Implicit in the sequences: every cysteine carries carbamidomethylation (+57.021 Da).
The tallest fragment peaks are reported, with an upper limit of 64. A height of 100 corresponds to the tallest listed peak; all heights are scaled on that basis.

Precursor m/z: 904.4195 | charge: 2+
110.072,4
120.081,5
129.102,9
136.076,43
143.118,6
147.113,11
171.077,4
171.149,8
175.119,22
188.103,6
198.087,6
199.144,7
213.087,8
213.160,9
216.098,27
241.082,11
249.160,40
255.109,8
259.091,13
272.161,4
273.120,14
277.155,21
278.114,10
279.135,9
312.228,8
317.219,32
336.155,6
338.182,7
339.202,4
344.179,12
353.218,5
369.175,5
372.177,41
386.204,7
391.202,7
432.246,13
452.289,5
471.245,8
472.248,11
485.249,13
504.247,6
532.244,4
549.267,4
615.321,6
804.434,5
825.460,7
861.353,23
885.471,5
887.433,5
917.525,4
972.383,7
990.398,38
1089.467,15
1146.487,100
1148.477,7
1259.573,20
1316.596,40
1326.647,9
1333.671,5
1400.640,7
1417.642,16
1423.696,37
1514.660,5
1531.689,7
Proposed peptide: LYNTGIGVECSEFYR (0.99)
Mods: only the fixed ones
Molecular formula: C80H118N20O26S
Monoisotopic mass: 1806.8247 Da
Precursor mass error: -0.1 ppm
Share of listed intensity explained: 60%
Backbone bonds with an ion: 11 of 14
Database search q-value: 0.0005
Residues the ladder does not order: L1-Y2, C10-E12
Fragment ions:
120.081 → immonium F
136.076 → immonium Y
175.119 → y1
188.103 → int NT-CO
198.087 → int NT-H2O
216.098 → int NT
249.160 → a2
255.109 → int NTG-H2O
272.161 → int TGI
273.120 → int NTG
277.155 → b2
278.114 → int YN
338.182 → y2
386.204 → int NTGI
391.202 → b3
485.249 → y3
532.244 → b5-NH3
549.267 → b5
861.353 → y6
972.383 → y7-H2O
990.398 → y7
1089.467 → y8
1146.487 → y9
1259.573 → y10
1316.596 → y11
1417.642 → y12
1514.660 → y13-NH3
1531.689 → y13

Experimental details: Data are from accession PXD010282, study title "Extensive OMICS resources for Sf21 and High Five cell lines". Species in the dataset: Spodoptera frugiperda and Trichoplusia ni. Recorded for this sample: strain: Sf21; material: cells; extract: tryptic peptides, high pH reversed-phase prefractionated; method: MaxQuant Andromeda peak list, HCD FTMS. The protein sample was treated with trypsin for digestion. The peak lists were processed by MaxQuant, which moves fragments of known charge to their 1+ m/z.